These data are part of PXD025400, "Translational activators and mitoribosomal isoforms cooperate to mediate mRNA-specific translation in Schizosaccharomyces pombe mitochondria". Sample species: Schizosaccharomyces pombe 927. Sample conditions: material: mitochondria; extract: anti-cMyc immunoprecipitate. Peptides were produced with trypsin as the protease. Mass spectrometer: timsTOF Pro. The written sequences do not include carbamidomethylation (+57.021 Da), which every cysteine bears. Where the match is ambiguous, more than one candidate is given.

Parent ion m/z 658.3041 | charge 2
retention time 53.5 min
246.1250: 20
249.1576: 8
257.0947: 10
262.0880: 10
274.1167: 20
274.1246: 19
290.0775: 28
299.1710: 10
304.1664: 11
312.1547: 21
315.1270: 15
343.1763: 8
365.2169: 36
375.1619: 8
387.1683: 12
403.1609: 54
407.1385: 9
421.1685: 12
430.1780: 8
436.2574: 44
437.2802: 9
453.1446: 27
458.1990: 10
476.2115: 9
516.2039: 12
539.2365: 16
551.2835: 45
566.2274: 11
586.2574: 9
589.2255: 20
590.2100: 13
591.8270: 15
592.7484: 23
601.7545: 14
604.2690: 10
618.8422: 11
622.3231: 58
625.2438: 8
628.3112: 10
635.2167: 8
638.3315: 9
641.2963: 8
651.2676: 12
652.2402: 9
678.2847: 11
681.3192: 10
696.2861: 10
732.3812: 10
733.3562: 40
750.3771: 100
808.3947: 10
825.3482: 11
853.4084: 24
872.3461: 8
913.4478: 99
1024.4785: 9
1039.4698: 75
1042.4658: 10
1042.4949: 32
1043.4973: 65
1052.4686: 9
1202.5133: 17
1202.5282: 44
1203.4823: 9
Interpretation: LCEYQADAFAK
Estimated confidence: 99%
Mods: only the fixed ones | Molecular formula: C58H86N14O19S | Mass error: +1.7 ppm | Share of listed intensity explained: 50% | Precursor neutral mass: 1314.594 Da | Residues the ladder does not order: F9-K11
Annotated peaks: a2 at 246.1250, b2 at 274.1246, y3 at 365.2169, b3 at 403.1609, internal-EYQ at 421.1685, y4 at 436.2574, internal-CEY at 453.1446, y5 at 551.2835, b4 at 566.2274, y10-H2O^2 at 592.7484, y10^2 at 601.7545, y6 at 622.3231, y7-H2O at 732.3812, y7-NH3 at 733.3562, y7 at 750.3771, y8 at 913.4478, y9-H2O at 1024.4785, y9 at 1042.4949, y10 at 1202.5133